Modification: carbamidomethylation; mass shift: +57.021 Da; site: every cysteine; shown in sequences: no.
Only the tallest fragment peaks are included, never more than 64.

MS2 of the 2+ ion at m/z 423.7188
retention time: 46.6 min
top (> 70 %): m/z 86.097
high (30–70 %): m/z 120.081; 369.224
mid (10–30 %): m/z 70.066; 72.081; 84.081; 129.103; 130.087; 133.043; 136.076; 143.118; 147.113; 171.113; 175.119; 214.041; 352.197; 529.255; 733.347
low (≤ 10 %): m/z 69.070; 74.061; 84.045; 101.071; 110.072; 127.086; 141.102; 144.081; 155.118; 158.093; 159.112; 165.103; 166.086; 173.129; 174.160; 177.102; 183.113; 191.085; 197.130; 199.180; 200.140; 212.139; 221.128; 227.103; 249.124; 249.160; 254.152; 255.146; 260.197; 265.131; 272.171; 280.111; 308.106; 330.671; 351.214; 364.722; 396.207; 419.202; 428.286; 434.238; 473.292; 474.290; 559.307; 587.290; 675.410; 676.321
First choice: IGFCPPR
Match confidence: 0.99
Not ruled out: none close
Chemical formula: C38H59N11O9S; Calculated monoisotopic mass: 845.4218 Da; Bond coverage: 6 of 6
Fragment annotation: y1 (175.12), y2 (272.17), y3 (369.22), y4 (529.26), y4(2+) (265.13), y5 (676.32), y6 (733.35), b2 (171.11), y1-17 (158.09), y2-17 (255.15), y3-18 (351.21), y3-17 (352.20), a2 (143.12), int FC-28 (280.11), int FC (308.11), imm(P) (70.07), imm(L/I) (86.10), imm(F) (120.08), imm(C(cam)) (133.04)

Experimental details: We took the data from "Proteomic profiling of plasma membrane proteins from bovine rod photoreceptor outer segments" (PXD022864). Species listed for the study: Bos taurus and Mus musculus. The sample: material: retina serial section; section number: 2. The enzyme used for digestion was trypsin. The peptide ions were fragmented by HCD; the mass spectrometer was Q Exactive HF.